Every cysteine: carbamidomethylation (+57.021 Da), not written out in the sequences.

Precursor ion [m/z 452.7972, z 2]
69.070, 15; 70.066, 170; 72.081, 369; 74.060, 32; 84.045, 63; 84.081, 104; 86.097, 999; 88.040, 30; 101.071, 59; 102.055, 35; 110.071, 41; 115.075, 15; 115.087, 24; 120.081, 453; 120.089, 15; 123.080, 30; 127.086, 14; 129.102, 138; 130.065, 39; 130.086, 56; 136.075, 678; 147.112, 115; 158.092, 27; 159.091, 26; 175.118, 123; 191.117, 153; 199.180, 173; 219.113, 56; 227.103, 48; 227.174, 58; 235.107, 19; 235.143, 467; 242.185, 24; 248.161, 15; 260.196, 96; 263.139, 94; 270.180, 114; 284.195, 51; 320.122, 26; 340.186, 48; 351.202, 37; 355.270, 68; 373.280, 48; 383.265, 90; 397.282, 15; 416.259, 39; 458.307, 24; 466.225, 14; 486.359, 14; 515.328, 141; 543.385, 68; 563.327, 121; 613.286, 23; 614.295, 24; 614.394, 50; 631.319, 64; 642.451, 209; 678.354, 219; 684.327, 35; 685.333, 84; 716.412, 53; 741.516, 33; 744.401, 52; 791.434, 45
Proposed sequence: YVVGLIIK, confident
Mods: none
Mass error: +0.6 ppm
Matched intensity: 58%
Backbone bonds with an ion: 7 of 7
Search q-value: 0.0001
Source protein: Exportin-1 (Xpo1, Q6P5F9)
Residues: 105-112
Organism: Mus musculus
Observed mass: 903.580 Da
Residues the ladder does not order: none
Ions assigned:
147.112	y1
260.196	y2
373.280	y3
486.359	y4
543.385	y5
642.451	y6
741.516	y7
263.139	b2
129.102	y1-H2O
130.086	y1-NH3
242.185	y2-H2O
355.270	y3-H2O
235.143	a2
270.180	int(VGL)
284.195	int(GLI)
383.265	int(VGLI)
397.282	int(GLII)
72.081	imm(V)
84.081	imm(K-NH3)
86.097	imm(L/I)
136.075	imm(Y)
Apparently also in the isolation window: ILDFGLAR/2 at m/z 452.77, with y1 175.118, b2 227.174, y4 416.259, y5 563.327, y6 678.354, y7 791.434

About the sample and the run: This sample is of Mus musculus origin. Proximity labeling proteomics was used to identify the proteome of plaque-associated axonal spheroids in Alzheimer's disease model mice. Brain sections from 5XFAD mice were labeled using Lamp1 as the bait and compared with a control labeling reaction. Proteins were digested with trypsin. The measurements used Q Exactive as the mass spectrometer and HCD for fragmentation.